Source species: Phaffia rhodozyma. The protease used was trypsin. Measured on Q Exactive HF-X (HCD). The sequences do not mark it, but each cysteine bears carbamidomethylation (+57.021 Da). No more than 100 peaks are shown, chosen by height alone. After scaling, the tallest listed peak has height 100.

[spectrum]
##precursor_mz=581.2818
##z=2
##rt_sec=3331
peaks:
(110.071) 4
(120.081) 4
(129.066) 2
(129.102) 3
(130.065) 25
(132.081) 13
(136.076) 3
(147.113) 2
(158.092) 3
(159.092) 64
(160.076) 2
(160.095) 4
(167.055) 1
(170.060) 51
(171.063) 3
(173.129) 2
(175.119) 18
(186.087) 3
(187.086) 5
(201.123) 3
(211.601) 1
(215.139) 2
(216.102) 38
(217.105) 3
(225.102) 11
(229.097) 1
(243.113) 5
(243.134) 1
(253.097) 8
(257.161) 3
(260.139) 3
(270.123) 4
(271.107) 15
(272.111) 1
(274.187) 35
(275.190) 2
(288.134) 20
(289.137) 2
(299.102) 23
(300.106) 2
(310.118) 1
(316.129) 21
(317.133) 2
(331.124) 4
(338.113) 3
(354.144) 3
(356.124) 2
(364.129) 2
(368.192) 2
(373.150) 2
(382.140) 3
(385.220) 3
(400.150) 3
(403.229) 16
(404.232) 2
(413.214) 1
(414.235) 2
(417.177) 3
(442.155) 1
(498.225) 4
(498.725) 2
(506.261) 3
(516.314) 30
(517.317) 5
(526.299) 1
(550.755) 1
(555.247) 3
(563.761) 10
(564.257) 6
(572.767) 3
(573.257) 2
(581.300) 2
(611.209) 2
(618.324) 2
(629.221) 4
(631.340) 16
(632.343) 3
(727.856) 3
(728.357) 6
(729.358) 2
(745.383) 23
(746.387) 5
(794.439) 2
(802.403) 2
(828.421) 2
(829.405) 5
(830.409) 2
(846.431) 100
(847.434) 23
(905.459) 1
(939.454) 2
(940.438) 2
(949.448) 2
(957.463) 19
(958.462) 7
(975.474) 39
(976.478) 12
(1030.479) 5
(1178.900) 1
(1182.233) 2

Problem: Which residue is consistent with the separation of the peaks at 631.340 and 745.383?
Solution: Taking the difference yields 114.043, in agreement with asparagine (N), residue mass 114.043.

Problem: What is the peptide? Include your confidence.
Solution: WETNDIEVR
Estimated probability: 0.99

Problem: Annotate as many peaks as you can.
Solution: 175.12 -> y1, 274.19 -> y2, 403.23 -> y3, 516.31 -> y4, 631.34 -> y5, 745.38 -> y6, 846.43 -> y7, 975.47 -> y8, 316.13 -> b2, 417.18 -> b3, 158.09 -> y1-NH3, 257.16 -> y2-NH3, 385.22 -> y3-H2O, 728.36 -> y6-NH3, 828.42 -> y7-H2O, 829.41 -> y7-NH3, 957.46 -> y8-H2O, 629.22 -> b5-NH3, 288.13 -> a2, 572.77 -> prec-NH3²⁺, 215.14 -> internal-IE-CO, 243.13 -> internal-IE, 331.12 -> internal-TND, 159.09 -> Imm-W, 160.10 -> Imm-W M+1, 275.19 -> y2 M+1, 289.14 -> a2 M+1, 317.13 -> b2 M+1, 404.23 -> y3 M+1, 517.32 -> y4 M+1, 632.34 -> y5 M+1, 729.36 -> y6-NH3 M+1, 746.39 -> y6 M+1, 830.41 -> y7-NH3 M+1, 847.43 -> y7 M+1, 958.46 -> y8-H2O M+1, 976.48 -> y8 M+1

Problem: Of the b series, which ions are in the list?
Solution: b2 and b3.

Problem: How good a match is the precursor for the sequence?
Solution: Error +2.4 ppm vs. calculated m/z 581.2804.

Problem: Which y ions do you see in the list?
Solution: y1, y2, y3, y4, y5, y6, y7 and y8.